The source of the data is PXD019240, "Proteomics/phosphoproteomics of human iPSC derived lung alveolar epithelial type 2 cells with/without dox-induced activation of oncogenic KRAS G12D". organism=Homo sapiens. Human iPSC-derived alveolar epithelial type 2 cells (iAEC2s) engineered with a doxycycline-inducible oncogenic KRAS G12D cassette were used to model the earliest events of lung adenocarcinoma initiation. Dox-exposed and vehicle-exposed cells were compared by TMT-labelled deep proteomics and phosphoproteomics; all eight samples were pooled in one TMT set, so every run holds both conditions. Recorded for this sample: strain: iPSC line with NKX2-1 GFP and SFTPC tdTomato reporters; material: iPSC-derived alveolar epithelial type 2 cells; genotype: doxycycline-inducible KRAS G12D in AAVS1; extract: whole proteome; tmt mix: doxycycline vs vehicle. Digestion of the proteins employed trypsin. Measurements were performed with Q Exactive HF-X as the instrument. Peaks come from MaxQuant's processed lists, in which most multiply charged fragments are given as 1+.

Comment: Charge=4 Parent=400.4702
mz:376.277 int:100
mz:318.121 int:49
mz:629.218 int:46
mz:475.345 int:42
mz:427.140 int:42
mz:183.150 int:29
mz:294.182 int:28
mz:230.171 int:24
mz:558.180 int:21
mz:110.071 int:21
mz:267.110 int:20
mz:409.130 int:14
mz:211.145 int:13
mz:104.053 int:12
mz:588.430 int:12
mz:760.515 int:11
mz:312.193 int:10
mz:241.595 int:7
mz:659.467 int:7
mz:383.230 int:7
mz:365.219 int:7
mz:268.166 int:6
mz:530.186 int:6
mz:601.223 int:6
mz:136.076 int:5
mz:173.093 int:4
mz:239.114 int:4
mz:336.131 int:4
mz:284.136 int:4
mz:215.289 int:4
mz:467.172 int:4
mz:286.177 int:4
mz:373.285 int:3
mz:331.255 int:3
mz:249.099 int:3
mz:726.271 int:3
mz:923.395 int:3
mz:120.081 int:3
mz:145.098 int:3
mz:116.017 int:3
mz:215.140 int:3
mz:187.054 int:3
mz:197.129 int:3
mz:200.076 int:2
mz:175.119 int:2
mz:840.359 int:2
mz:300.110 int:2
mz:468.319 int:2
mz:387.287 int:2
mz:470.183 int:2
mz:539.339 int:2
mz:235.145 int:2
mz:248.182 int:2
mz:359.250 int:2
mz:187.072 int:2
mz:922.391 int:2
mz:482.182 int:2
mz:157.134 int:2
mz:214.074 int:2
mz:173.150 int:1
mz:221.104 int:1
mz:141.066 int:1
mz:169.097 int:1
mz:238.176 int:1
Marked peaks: {"y1 +K[+229.1629]": 376.277, "y2 +V": 475.345, "y2^2": 238.176, "y3 +L": 588.430, "y4 +A": 659.467, "y5 +T": 760.515, "b2 +HE": 267.110, "b3 +C[+57.0215]": 427.140, "b3^2": 214.074, "b4 +M": 558.180, "b5 +A": 629.218, "b6 +P": 726.271, "y1-NH3": 359.250, "b2-H2O": 249.099, "b3-H2O": 409.130, "b8-H2O": 922.391, "a2": 239.114, "a4": 530.186, "a5": 601.223, "int TA-CO": 145.098, "int AP": 169.097, "int TA": 173.093, "int PL-CO": 183.150, "int LT-H2O": 197.129, "int PL": 211.145, "int LT": 215.140, "int LTA-H2O": 268.166, "int LTA": 286.177, "int PLT-H2O": 294.182, "int PLT": 312.193, "int APLT": 383.230, "imm. M": 104.053, "imm. H": 110.071, "cleaved tag": 230.171}
Sequence: HEC[+57.0215]MAPLTALVK[+229.1629], probability 0.99
Modified residues: carbamidomethylation on C3 and a TMT 6/10/11-plex tag on K12
Formula: C67[13C]4H120N17[15N]O19S2
Calculated monoisotopic mass: 1597.8523 Da
Share of listed intensity explained: 79%
Cleavages seen: 10 of 11
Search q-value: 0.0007
Source protein: DNA-dependent protein kinase catalytic subunit (PRKDC, P78527)
Residues: 2091-2102
Taxon: Homo sapiens
Stretches of unproven order: H1-E2